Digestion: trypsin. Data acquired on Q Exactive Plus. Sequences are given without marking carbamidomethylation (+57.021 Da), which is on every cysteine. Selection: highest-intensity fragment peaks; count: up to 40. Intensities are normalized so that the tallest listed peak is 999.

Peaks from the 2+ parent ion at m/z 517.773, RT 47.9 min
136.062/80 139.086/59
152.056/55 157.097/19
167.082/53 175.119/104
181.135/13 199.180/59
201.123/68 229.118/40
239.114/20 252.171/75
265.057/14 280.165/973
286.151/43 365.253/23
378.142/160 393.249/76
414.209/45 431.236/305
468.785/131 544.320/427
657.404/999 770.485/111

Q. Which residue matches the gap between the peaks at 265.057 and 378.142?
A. The gap amounts to 113.085; the matching residue is leucine or isoleucine (L/I) at residue mass 113.084.

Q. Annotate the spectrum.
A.
y(1): 175.119
y(4): 431.236
y(5): 544.320
y(6): 657.404
y(7): 770.485
b(2): 265.057
b(3): 378.142
y(2)-NH3: 286.151
y(4)-NH3: 414.209
b(2)-H3PO4: 167.082
b(3)-H3PO4: 280.165
b(4)-H3PO4: 393.249
prec-H3PO4++: 468.785

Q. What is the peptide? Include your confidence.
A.
  S(ph)PLLLGAQR (99%)

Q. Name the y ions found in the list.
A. y1, y4, y5, y6 and y7.

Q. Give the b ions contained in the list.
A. b2 and b3.

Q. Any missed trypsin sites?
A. Missed cleavages: none.